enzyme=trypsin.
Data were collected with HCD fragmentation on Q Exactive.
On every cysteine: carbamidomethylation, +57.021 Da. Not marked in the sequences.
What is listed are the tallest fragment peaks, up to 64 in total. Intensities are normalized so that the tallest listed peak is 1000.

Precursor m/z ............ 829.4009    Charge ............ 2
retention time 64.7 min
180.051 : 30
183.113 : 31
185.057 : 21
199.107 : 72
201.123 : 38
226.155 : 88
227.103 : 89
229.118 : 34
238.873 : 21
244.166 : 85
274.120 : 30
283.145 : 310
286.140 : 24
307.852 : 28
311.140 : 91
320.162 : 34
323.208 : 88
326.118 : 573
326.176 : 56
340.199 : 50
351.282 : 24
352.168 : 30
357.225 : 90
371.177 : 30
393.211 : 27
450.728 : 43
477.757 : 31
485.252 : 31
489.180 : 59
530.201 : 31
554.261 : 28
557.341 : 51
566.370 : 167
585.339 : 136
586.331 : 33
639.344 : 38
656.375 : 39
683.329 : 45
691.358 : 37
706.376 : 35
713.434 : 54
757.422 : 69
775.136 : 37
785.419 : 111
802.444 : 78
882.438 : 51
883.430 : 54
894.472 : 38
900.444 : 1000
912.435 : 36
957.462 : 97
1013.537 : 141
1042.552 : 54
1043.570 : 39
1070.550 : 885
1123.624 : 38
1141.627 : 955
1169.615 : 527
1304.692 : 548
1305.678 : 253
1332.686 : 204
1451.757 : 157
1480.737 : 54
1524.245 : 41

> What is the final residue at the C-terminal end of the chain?
That is cysteine (C).

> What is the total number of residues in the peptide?
The peptide has 14 residues.

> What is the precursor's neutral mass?
1656.787 Da. Working: subtract the proton mass 1.00728 from the m/z, then multiply by 2.

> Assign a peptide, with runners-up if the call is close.
ISRVEAEDLGVYFC
Conf.: almost certain
Other possibilities: nothing close

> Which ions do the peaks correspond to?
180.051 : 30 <n/a>
183.113 : 31 <b2-H2O>
185.057 : 21 <n/a>
199.107 : 72 <n/a>
201.123 : 38 <b2>
226.155 : 88 <n/a>
227.103 : 89 <n/a>
229.118 : 34 <VE internal>
238.873 : 21 <n/a>
244.166 : 85 <n/a>
274.120 : 30 <n/a>
283.145 : 310 <YF-CO internal>
286.140 : 24 <DLG internal>
307.852 : 28 <n/a>
311.140 : 91 <YF internal>
320.162 : 34 <GVY internal>
323.208 : 88 <n/a>
326.118 : 573 <y2>
326.176 : 56 <n/a>
340.199 : 50 <b3-NH3>
351.282 : 24 <n/a>
352.168 : 30 <n/a>
357.225 : 90 <b3>
371.177 : 30 <n/a>
393.211 : 27 <b7²⁺>
450.728 : 43 <b8²⁺>
477.757 : 31 <n/a>
485.252 : 31 <n/a>
489.180 : 59 <y3>
530.201 : 31 <n/a>
554.261 : 28 <n/a>
557.341 : 51 <a5>
566.370 : 167 <n/a>
585.339 : 136 <b5>
586.331 : 33 <n/a>
639.344 : 38 <b6-NH3>
656.375 : 39 <b6>
683.329 : 45 <n/a>
691.358 : 37 <n/a>
706.376 : 35 <n/a>
713.434 : 54 <n/a>
757.422 : 69 <a7>
775.136 : 37 <n/a>
785.419 : 111 <b7>
802.444 : 78 <n/a>
882.438 : 51 <b8-H2O>
883.430 : 54 <b8-NH3>
894.472 : 38 <n/a>
900.444 : 1000 <b8>
912.435 : 36 <n/a>
957.462 : 97 <n/a>
1013.537 : 141 <b9>
1042.552 : 54 <a10>
1043.570 : 39 <n/a>
1070.550 : 885 <b10>
1123.624 : 38 <n/a>
1141.627 : 955 <a11>
1169.615 : 527 <b11>
1304.692 : 548 <a12>
1305.678 : 253 <n/a>
1332.686 : 204 <b12>
1451.757 : 157 <n/a>
1480.737 : 54 <n/a>
1524.245 : 41 <n/a>

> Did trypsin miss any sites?
1 missed: after R3.

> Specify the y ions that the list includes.
y2 and y3.

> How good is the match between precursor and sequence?
Theoretical m/z 829.3982; mass error +3.3 ppm.

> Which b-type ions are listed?
b2, b3, b5, b6, b7, b8, b9, b10, b11 and b12.